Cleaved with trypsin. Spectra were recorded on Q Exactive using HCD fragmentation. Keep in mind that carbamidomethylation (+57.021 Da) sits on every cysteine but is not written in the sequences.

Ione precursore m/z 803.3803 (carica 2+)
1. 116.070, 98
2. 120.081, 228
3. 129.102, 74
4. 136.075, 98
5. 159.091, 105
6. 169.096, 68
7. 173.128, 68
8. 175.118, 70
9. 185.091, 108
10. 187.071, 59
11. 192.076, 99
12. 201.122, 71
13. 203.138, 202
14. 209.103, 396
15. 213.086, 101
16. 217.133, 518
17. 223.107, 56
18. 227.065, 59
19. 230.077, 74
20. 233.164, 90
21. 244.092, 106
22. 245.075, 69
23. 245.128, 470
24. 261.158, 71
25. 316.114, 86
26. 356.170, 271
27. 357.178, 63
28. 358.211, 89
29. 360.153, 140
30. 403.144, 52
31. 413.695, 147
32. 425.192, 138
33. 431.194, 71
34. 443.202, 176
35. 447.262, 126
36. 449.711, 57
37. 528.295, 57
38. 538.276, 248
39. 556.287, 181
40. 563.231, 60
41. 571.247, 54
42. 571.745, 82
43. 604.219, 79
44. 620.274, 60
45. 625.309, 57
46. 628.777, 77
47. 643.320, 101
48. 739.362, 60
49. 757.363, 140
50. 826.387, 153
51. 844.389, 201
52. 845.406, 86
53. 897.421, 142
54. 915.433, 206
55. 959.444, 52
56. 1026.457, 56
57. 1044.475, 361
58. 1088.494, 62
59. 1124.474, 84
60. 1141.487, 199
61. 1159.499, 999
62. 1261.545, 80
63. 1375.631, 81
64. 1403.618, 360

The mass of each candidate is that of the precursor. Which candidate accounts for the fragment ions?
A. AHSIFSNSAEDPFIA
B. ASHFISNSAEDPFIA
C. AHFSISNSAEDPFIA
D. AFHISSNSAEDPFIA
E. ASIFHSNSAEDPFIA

C fits best. Matches (b and y ions) = 12 for A, 12 for B, 14 for C, 12 for D and 11 for E.

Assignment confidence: 0.99
Peak assignments: imm F at 120.08, int(SI-CO) at 173.13, int(DP-CO) at 185.09, int(SI) at 201.12, y2 at 203.14, b2 at 209.10, int(DP) at 213.09, int(PF-CO) at 217.13, int(ED-H2O) at 227.07, int(FI-CO) at 233.16, int(ED) at 245.08, int(PF) at 245.13, int(FI) at 261.16, int(AED) at 316.11, b3 at 356.17, int(PFI) at 358.21, int(DPF) at 360.15, int(SAED) at 403.14, b8-H2O++ at 413.70, b4-H2O at 425.19, b4 at 443.20, y4 at 447.26, b9-NH3++ at 449.71, a5 at 528.30, b5-H2O at 538.28, b5 at 556.29, b11-H2O++ at 571.25, b11-NH3++ at 571.75, b12-NH3++ at 620.27, b6-H2O at 625.31, b12++ at 628.78, b6 at 643.32, b7 at 757.36, b8-H2O at 826.39, b8 at 844.39, b9-H2O at 897.42, b9 at 915.43, b10-H2O at 1026.46, b10 at 1044.48, b11-H2O at 1141.49, b11 at 1159.50, a13 at 1375.63, b13 at 1403.62